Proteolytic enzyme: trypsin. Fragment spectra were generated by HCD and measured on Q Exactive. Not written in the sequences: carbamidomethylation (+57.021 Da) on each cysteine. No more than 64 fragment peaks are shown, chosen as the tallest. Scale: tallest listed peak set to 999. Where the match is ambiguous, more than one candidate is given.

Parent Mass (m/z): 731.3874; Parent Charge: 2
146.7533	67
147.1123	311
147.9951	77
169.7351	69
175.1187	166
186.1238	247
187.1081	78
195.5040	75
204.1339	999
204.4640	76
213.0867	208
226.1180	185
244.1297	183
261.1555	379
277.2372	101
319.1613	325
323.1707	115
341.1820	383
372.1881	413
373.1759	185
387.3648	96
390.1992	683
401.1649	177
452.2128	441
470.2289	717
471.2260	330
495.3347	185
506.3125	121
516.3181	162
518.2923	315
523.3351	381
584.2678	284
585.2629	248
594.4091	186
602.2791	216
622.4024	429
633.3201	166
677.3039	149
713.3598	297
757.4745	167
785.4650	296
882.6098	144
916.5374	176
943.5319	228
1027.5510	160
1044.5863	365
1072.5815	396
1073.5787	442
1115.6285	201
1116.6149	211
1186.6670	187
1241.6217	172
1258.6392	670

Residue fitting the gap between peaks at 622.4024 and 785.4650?
gap=163.0626; residue=tyrosine (Y); residue mass=163.0633

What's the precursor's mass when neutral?
First m/z − 1.00728, then × 2: 1460.760 Da.

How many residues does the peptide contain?
14 residues long.

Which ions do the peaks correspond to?
y2 = 204.1339; y9++ = 470.2289; y4 = 390.1992; b12 = 1258.6392; b10 13C = 1073.5787; b6 = 622.4024; y4-H2O = 372.1881; b10 = 1072.5815; b5 = 523.3351; a10 = 1044.5863; y3 = 319.1613; y1 = 147.1123; b7 = 785.4650; y2-H2O = 186.1238; b9 = 943.5319; a6 = 594.4091; y4-NH3 = 373.1759; b12-NH3 = 1241.6217; a7 = 757.4745; y7 = 677.3039; b5-NH3 = 506.3125; y2-NH3 = 187.1081

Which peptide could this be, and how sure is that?
RGPLVVYSAEADGK (firm)

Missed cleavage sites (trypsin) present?
n = 1; after R1.

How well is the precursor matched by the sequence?
Since the calculated m/z is 731.3884, the error works out to -1.4 ppm.

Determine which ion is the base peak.
The ion observed at m/z 204.1339 is y2. It represents the last 2 residues (GK), charge 1+.